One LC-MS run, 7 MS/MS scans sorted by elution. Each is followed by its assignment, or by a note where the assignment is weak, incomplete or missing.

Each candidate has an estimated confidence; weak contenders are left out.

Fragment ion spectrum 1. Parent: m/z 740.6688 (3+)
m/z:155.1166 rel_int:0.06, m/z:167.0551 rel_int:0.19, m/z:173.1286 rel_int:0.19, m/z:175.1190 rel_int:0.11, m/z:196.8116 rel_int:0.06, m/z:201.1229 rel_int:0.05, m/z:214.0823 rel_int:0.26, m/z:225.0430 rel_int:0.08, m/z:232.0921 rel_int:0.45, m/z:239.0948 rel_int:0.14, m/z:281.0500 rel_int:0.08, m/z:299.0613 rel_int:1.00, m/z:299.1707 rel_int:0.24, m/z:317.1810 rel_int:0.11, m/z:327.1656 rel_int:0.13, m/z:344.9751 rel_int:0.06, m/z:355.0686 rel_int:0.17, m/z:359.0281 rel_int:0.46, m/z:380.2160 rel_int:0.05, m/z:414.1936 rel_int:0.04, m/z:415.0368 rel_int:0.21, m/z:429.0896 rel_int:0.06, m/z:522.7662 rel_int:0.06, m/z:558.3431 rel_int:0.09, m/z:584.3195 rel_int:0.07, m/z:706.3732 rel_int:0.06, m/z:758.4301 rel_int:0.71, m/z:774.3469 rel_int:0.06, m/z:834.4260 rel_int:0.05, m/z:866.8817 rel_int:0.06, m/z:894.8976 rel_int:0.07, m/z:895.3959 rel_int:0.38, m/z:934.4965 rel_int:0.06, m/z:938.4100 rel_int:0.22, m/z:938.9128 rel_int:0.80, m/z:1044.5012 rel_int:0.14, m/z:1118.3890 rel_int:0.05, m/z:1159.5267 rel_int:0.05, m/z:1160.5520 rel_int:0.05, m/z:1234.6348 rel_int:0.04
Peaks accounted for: 175.1190: y_1; 558.3431: y_5; 758.4301: y_7; 1044.5012: y_10; 522.7662: y_10++; 1159.5267: y_11; 894.8976: y_18++; 938.4100: y_19++; 232.0921: b_3; 214.0823: b_3-H2O; 327.1656: b_4-H2O; 414.1936: b_5-H2O
Peptide: SGSISGGQNTGDDN[Deamidated]GNAEGGLRR - 50% or SGSISGGQNTGDDNGN[Deamidated]AEGGLRR - 30%

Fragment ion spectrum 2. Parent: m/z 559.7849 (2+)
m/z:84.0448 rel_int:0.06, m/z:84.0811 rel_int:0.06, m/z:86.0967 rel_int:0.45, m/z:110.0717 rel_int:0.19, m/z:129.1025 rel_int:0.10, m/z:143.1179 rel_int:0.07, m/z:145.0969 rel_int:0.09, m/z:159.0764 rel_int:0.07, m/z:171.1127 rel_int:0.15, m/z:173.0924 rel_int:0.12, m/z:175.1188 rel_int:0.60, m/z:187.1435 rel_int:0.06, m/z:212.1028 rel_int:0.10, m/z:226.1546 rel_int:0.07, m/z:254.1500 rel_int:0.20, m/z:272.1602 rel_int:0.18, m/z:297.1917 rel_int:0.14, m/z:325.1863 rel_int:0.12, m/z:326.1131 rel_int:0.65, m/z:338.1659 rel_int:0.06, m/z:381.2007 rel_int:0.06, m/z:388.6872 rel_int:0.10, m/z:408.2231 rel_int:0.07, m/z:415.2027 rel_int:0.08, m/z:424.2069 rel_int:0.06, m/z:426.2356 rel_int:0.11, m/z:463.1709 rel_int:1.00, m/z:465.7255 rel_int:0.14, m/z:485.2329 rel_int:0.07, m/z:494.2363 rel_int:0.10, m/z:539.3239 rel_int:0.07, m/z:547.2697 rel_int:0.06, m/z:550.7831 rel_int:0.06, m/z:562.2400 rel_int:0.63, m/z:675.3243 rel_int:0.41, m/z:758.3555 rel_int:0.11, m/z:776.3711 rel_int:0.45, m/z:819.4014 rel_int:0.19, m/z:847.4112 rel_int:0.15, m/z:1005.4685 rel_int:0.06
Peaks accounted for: 175.1188: y_1; 326.1131: y_2; 463.1709: y_3; 562.2400: y_4; 675.3243: y_5; 338.1659: y_5++; 776.3711: y_6; 388.6872: y_6++; 847.4112: y_7; 424.2069: y_7++; 1005.4685: y_9; 171.1127: b_2; 272.1602: b_3; 758.3555: y_6-H2O; 415.2027: y_7-H2O++; 465.7255: y_8-H2O++; 494.2363: y_9-H2O++; 254.1500: b_3-H2O; 325.1863: b_4-H2O; 426.2356: b_5-H2O; 539.3239: b_6-H2O; 143.1179: a_2; 550.7831: precursor-H2O++; 145.0969: int(TA-CO); 159.0764: int(GT); 173.0924: int(TA); 86.0967: imm L/I; 110.0717: imm H
Peptide: LGTATLVHC[Trioxidation]R - 90%

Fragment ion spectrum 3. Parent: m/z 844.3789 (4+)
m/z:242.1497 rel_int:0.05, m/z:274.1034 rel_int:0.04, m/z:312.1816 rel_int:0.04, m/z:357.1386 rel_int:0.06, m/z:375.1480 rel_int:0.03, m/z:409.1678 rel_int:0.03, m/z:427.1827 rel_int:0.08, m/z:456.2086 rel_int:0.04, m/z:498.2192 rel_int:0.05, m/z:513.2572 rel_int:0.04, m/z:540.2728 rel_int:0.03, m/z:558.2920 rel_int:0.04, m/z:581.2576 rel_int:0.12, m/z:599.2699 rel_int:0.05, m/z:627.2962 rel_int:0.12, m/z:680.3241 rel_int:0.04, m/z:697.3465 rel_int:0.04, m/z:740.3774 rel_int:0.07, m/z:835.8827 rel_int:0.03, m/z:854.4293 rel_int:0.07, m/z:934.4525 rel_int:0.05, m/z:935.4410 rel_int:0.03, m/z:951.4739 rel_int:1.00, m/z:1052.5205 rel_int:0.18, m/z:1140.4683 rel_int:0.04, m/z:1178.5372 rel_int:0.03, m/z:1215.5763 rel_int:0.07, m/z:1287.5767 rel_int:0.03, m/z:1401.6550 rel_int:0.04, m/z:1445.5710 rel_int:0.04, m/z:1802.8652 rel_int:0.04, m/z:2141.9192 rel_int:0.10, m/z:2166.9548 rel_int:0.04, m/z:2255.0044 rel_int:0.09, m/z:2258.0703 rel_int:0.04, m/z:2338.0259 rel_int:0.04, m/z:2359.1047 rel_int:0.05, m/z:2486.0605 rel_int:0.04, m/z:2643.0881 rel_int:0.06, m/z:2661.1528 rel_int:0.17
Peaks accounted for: 312.1816: y_2; 513.2572: y_4; 627.2962: y_5; 740.3774: y_6; 854.4293: y_7; 951.4739: y_8; 1052.5205: y_9; 1215.5763: y_10; 2166.9548: y_19; 2486.0605: y_22; 242.1497: b_2; 934.4525: y_8-NH3; 2338.0259: y_21-NH3; 2643.0881: y_24-NH3; 427.1827: b_4-NH3; 498.2192: b_5-NH3; 599.2699: b_6-NH3; 697.3465: b_7-H2O; 2141.9192: b_21-H2O; 274.1034: int(SDA); 375.1480: int(SDAT)
Peptide: QISDATVSSMTSGQTHNNN[Deamidated]GQYTPNINSNHR - 45% or QISDATVSSMTSGQTHNNNGQ[Deamidated]YTPNINSNHR - 20% or QISDATVSSMTSGQTHN[Deamidated]NNGQYTPNINSNHR - 10% or QISDATVSSMTSGQTHNN[Deamidated]NGQYTPNINSNHR - 10%

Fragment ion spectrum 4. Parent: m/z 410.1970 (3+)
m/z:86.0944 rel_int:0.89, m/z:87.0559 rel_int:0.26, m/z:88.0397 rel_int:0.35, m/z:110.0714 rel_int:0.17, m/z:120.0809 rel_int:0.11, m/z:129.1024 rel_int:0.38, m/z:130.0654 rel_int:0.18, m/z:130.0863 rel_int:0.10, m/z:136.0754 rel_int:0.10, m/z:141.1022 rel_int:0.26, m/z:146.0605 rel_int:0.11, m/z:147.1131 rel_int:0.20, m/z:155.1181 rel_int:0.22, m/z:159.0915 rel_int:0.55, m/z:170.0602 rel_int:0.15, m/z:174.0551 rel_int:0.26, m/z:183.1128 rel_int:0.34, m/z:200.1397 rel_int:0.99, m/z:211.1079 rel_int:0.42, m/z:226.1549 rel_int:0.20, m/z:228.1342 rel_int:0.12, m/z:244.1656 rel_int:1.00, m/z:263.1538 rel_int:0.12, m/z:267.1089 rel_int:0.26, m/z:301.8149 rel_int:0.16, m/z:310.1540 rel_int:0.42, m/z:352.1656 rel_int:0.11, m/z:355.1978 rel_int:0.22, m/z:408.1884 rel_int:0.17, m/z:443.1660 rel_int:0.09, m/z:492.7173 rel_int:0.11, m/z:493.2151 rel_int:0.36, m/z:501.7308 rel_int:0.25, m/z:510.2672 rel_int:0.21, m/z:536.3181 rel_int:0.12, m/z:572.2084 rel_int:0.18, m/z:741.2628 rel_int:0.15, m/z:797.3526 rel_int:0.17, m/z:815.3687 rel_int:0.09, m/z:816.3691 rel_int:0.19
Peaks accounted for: 147.1131: y_1; 244.1656: y_2; 510.2672: y_4; 815.3687: y_6; 408.1884: y_6++; 228.1342: b_2; 493.2151: b_7++; 129.1024: y_1-H2O; 130.0863: y_1-NH3; 226.1549: y_2-H2O; 355.1978: y_3-H2O; 797.3526: y_6-H2O; 492.7173: y_7-NH3++; 211.1079: b_2-NH3; 87.0559: a_1; 200.1397: a_2; 267.1089: int(HE); 443.1660: int(DW[Trp->Kynurenin]H); 572.2084: int(DW[Trp->Kynurenin]HE); 86.0944: imm L/I; 88.0397: imm D; 110.0714: imm H; 159.0915: imm W
Peptide: NLWDW[Trp->Kynurenin]HEPK - 85%

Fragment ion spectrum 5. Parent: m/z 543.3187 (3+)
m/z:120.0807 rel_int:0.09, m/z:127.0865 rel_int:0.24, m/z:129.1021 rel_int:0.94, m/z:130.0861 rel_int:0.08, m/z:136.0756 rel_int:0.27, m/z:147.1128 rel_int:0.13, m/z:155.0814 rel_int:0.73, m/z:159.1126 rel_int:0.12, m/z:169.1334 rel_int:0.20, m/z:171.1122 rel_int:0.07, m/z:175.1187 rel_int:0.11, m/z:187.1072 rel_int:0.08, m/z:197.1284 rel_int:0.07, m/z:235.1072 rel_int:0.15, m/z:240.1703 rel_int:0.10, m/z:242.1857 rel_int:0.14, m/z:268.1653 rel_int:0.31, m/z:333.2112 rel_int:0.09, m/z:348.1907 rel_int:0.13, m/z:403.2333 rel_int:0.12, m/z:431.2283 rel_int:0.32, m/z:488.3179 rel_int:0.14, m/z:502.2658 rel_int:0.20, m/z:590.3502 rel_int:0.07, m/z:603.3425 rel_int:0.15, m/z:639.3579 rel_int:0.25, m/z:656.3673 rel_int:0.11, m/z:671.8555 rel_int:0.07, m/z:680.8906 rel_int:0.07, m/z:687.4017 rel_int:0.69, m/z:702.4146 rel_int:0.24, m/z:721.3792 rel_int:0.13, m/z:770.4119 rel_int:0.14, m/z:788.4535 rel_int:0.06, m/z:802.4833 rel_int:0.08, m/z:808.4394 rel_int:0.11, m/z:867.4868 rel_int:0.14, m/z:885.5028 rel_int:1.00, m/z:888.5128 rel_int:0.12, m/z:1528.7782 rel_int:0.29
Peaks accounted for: 147.1128: y_1; 333.2112: y_3; 590.3502: y_6; 687.4017: y_7; 788.4535: y_8; 885.5028: y_9; 680.8906: y_13++; 155.0814: b_2; 268.1653: b_3; 431.2283: b_4; 502.2658: b_5; 129.1021: y_1-H2O; 130.0861: y_1-NH3; 867.4868: y_9-H2O; 127.0865: a_2; 240.1703: a_3; 403.2333: a_4; 159.1126: int(VS-CO); 171.1122: int(GL); 187.1072: int(VS); 235.1072: int(YA); 242.1857: int(LK); 348.1907: int(LYA); 136.0756: imm Y
Peptide: [Delta:H(2)C(2)]-AGLYALKPTPGTVSVK - 90%

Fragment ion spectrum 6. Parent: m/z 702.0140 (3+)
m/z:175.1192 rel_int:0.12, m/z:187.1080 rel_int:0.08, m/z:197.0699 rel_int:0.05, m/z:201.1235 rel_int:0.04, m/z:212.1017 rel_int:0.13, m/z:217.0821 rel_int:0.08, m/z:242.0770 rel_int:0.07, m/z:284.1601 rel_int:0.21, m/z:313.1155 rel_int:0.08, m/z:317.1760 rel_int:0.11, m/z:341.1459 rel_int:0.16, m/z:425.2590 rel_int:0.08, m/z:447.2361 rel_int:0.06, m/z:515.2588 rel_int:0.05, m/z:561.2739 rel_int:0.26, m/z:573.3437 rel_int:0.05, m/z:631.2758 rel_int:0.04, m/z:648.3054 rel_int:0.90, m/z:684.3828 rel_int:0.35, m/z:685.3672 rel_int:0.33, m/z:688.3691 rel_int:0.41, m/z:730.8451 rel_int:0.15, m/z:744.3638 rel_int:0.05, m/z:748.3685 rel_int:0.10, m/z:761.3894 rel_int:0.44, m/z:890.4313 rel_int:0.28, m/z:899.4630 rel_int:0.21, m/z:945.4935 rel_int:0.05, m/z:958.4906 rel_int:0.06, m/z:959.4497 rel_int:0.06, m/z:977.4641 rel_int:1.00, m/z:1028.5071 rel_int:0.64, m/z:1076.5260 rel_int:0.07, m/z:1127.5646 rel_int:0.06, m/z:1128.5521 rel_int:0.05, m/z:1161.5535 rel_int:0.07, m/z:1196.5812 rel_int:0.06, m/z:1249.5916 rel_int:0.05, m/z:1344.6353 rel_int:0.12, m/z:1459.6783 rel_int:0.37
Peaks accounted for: 175.1192: y_1; 447.2361: y_4; 561.2739: y_5; 648.3054: y_6; 761.3894: y_7; 890.4313: y_8; 977.4641: y_9; 1076.5260: y_10; 573.3437: b_4; 688.3691: b_5; 899.4630: b_7; 1028.5071: b_8; 1127.5646: b_9; 631.2758: y_6-NH3; 744.3638: y_7-NH3; 959.4497: y_9-H2O; 187.1080: int(VS); 201.1235: int(IS); 212.1017: int(PN); 217.0821: int(SE); 341.1459: int(PNE)
Peptide: KIW[Dioxidation]LDPNEVSEISNANSR - 85%

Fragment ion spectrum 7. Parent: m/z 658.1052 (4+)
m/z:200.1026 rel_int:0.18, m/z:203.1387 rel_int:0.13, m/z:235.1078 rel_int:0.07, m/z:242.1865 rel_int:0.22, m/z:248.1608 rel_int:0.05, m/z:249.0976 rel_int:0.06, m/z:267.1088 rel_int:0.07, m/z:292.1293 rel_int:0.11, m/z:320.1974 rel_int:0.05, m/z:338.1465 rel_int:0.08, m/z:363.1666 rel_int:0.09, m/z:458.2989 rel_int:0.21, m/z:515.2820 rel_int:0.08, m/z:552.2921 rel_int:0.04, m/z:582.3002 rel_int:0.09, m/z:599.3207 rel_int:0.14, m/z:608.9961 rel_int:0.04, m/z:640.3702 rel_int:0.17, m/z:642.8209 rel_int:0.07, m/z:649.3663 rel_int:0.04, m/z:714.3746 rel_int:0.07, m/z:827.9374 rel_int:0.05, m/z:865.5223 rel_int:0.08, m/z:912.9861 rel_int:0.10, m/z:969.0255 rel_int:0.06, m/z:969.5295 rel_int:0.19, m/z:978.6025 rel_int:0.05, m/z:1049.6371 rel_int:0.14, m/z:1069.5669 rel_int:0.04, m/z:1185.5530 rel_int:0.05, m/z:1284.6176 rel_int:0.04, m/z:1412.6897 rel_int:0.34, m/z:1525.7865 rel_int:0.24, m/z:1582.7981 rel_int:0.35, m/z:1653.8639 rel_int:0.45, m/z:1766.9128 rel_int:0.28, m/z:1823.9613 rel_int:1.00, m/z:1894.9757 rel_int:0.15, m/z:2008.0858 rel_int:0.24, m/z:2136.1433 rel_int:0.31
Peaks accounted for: 203.1387: y_2; 242.1865: b_2; 1525.7865: b_14; 1653.8639: b_15; 1823.9613: b_17; 969.0255: b_18++; 2008.0858: b_19; 2136.1433: b_20; 200.1026: int(AQ); 235.1078: int(YA); 292.1293: int(QY); 363.1666: int(AQY); 515.2820: int(PTSTK)
Peptide: LKPTSTKPTHDGYVQLGIAQYAGAL - 90%
Termini: one end was not made by the enzyme

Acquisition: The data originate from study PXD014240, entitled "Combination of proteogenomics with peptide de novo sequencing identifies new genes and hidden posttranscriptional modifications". The sample comes from Sordaria macrospora. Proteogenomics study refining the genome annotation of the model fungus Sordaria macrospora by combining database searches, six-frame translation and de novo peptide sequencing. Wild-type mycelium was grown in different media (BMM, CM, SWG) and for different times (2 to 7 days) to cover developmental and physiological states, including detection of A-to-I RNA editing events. Conditions of this sample: strain: R19027 (wild type); genotype: wild type; genome: PRJNA391581; material: mycelium; time: 7 days; medium: BMM liquid medium; method: trypsin digestion, pH 8. Peptides were generated by digestion with trypsin.